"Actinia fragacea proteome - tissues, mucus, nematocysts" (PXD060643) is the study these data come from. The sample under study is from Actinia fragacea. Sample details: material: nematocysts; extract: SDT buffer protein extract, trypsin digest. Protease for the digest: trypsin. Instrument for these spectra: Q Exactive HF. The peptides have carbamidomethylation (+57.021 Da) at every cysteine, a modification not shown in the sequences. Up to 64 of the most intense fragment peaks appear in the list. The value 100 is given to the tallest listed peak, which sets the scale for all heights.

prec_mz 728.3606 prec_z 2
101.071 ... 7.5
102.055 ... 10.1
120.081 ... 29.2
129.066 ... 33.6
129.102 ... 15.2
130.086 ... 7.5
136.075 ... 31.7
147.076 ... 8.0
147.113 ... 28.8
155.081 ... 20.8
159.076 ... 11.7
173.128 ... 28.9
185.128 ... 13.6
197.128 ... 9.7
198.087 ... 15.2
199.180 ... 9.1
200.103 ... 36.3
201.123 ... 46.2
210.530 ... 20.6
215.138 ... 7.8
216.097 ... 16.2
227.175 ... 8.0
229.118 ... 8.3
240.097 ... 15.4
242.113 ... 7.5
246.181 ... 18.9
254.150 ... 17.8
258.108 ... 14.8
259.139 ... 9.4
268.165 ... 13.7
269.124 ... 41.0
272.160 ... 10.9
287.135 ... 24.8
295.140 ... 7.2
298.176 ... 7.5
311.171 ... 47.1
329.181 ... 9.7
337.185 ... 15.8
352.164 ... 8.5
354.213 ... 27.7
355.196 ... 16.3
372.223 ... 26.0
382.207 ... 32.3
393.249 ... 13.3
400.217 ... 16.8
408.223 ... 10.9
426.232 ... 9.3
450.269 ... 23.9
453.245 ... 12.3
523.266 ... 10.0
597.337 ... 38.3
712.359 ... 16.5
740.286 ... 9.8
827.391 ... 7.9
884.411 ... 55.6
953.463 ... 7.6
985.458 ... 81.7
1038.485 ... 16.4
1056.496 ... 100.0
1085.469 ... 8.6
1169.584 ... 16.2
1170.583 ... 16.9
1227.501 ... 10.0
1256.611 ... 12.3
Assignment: AGASLATGDDFGFVK
Estimated confidence: 0.99
Also possible: -
Modifications: none | Theoretical neutral mass: 1454.7042 Da | Precursor mass error: +1.7 ppm | Cleavages seen: 13 of 14 | Protein match: Echinoderm microtubule-associated protein-like 6 (LOC116305603, A0A6P8IWD2) | Precursor neutral mass: 1454.707 Da | Order not shown by the fragments: A1-G2
Labelled peaks: 1056.496 y10 | 985.458 y9 | 884.411 y8 | 201.123 internal SL | 269.124 b4-H2O | 597.337 y5 | 200.103 b3 | 129.066 b2 | 382.207 b5-H2O | 120.081 immonium F | 173.128 internal SL-CO | 147.113 y1 | 372.223 a5 | 287.135 b4 | 450.269 y4 | 246.181 y2 | 254.150 internal ASL-H2O | 1170.583 y11 13C | 400.217 b5 | 712.359 y6 | 1038.485 y10-H2O | 1169.584 y11 | 216.097 internal GAS | 198.087 internal GAS-H2O | 129.102 y1-H2O | 185.128 internal LA | 393.249 y3 | 1256.611 y12 | 453.245 b6-H2O | 159.076 internal AS | 272.160 internal ASL | 329.181 internal GASL | 259.139 a4 | 352.164 internal FGF | 827.391 y7 | 130.086 y1-NH3 | 101.071 a2